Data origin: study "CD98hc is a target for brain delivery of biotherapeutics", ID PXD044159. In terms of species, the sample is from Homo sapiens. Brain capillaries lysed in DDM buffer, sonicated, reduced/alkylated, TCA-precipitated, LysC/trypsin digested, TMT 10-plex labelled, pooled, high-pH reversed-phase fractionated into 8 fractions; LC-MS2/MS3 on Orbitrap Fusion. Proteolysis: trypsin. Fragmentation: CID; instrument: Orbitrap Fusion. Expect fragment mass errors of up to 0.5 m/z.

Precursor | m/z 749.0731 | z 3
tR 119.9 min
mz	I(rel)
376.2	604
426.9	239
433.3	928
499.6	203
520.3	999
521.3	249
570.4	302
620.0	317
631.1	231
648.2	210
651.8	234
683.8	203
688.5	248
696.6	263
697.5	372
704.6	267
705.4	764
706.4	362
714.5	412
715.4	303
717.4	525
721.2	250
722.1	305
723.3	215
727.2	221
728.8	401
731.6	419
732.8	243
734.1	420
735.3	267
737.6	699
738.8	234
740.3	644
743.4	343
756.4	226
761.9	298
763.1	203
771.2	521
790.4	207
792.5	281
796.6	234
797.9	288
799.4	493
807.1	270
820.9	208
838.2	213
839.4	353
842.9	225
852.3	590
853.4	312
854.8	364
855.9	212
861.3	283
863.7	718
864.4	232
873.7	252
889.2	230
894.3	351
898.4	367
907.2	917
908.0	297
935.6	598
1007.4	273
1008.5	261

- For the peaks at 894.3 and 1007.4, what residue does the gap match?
  They sit 113.1 apart, and that matches leucine or isoleucine (L/I) (residue mass 113.1).

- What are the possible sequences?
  {"VHLSTGELGIIDSAFGQSGK[+229.1629]": 0.99}

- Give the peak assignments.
  376.2 (y1), 433.3 (y2), 520.3 (y3), 648.2 (y4), 705.4 (y5), 852.3 (y6), 426.9 (y6²⁺), 620.0 (y10²⁺), 894.3 (b9), 1007.4 (b10), 697.5 (b14²⁺), 771.2 (b15²⁺), 799.4 (b16²⁺), 863.7 (b17²⁺), 907.2 (b18²⁺), 935.6 (b19²⁺), 790.4 (b16-H2O²⁺), 761.9 (y13²⁺ or b15-H2O²⁺), 743.4 (p-H2O³⁺), 521.3 (y3 13C), 706.4 (y5 13C), 853.4 (y6 13C)

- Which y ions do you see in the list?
  y1, y2, y3, y4, y5, y6 and y10.

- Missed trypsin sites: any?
  None.

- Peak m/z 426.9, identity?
  Ion y6²⁺ is the peak at m/z 426.9: the last 6 residues (FGQSGK), charge 2+.